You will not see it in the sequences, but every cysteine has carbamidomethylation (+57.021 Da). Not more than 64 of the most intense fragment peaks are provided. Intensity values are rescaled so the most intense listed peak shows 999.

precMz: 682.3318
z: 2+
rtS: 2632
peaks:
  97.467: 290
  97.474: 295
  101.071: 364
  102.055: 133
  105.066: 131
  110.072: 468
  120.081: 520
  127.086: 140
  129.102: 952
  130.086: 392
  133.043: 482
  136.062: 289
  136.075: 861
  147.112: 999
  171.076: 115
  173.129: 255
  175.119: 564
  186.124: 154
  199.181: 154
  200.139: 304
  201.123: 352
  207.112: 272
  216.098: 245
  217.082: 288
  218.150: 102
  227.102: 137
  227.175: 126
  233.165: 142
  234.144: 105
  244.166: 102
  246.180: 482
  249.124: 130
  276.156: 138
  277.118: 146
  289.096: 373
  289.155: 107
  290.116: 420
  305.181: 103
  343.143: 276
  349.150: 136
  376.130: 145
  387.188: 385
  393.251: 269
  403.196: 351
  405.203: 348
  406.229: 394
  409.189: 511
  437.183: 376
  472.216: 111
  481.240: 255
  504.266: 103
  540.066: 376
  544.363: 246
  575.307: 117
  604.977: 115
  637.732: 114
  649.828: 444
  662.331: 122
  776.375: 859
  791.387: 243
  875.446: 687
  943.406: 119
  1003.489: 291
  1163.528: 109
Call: ISCQVNSAVEEK
Posterior probability: 0.99
Modified residues: only the fixed ones
Molecular formula: C55H94N16O22S
Calculated mass: 1362.6449 Da
Precursor mass error: +3.0 ppm
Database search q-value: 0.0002
From protein: Anillin (Anln, Q8K298)
Position in protein: 973-984
Precursor neutral mass: 1362.649 Da
Order not fixed by the main ion series: I1-S2
Assigned peaks:
immonium Q 101.071
immonium E 102.055
y1-H2O+ 129.102
y1-NH3+ 130.086
immonium C(cam) 133.043
y1+ 147.112
a2+ 173.129
b2+ 201.123
y2+ 276.156
b3-H2O+ 343.143
int. SCQ 376.130
y3-H2O+ 387.188
y3+ 405.203
y4+ 504.266
y5+ 575.307
y6+ 662.331
y7+ 776.375
y8+ 875.446
y9+ 1003.489
y10+ 1163.528

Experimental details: The biological material was derived from Mus musculus. The sample: genotype: wild type. The proteins underwent trypsin digestion. How were the spectra acquired? On Q Exactive Plus, using HCD.